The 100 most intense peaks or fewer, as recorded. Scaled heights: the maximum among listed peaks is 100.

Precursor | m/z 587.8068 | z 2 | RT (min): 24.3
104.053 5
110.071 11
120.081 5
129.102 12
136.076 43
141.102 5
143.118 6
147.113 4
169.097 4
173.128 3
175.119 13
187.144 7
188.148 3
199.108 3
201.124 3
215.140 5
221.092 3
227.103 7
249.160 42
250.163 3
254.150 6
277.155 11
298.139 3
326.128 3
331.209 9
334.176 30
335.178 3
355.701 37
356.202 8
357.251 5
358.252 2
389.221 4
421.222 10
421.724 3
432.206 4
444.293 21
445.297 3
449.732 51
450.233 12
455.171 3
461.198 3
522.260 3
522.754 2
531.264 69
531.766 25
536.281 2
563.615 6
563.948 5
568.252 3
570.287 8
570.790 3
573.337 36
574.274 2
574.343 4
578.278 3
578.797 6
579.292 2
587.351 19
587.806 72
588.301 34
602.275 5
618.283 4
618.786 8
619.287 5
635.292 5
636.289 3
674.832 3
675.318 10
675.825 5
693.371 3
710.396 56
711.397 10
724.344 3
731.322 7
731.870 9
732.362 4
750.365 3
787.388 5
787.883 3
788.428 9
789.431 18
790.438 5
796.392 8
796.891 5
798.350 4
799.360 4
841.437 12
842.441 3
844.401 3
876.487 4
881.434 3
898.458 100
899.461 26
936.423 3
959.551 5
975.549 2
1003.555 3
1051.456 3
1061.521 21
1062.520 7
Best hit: LYGMHELGVR
Posterior probability: 0.99
Formula: C52H83N15O14S
Theoretical neutral mass: 1173.5965 Da
Explained intensity: 71%
Backbone bonds with an ion: 8 of 9
From protein: DNA gyrase subunit A (gyrA, F0RHG5)
Location: 48-57
Protein's organism: Cellulophaga lytica
Neutral mass: 1173.599 Da
Assigned peaks: 175.12 y1; 331.21 y3; 444.29 y4; 573.34 y5; 710.40 y6; 355.70 y6²⁺; 841.44 y7; 421.22 y7²⁺; 898.46 y8; 449.73 y8²⁺; 1061.52 y9; 531.26 y9²⁺; 277.16 b2; 334.18 b3; 602.28 b5; 731.32 b6; 844.40 b7; 693.37 y6-NH3; 881.43 y8-NH3; 522.26 y9-H2O²⁺; 522.75 y9-NH3²⁺; 249.16 a2; 578.80 precursor-H2O²⁺; 587.81 precursor²⁺; 221.09 internal-YG; 326.13 internal-GMH; 455.17 internal-GMHE; 104.05 imm. M; 110.07 imm. H; 136.08 imm. Y; 250.16 a2+i; 335.18 b3+i; 356.20 y6²⁺+i; 421.72 y7²⁺+i; 445.30 y4+i; 450.23 y8²⁺+i; 531.77 y9²⁺+i; 574.34 y5+i; 711.40 y6+i; 842.44 y7+i; 899.46 y8+i; 1062.52 y9+i

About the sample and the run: The study's record names Cellulophaga lytica and Pseudosulfitobacter pseudonitzschiae. Sample details: material: cells from agar colonies; medium: RMAR agar (1.2% agar). Cleavage enzyme: trypsin. Spectra were recorded on Orbitrap Exploris 480 using HCD fragmentation.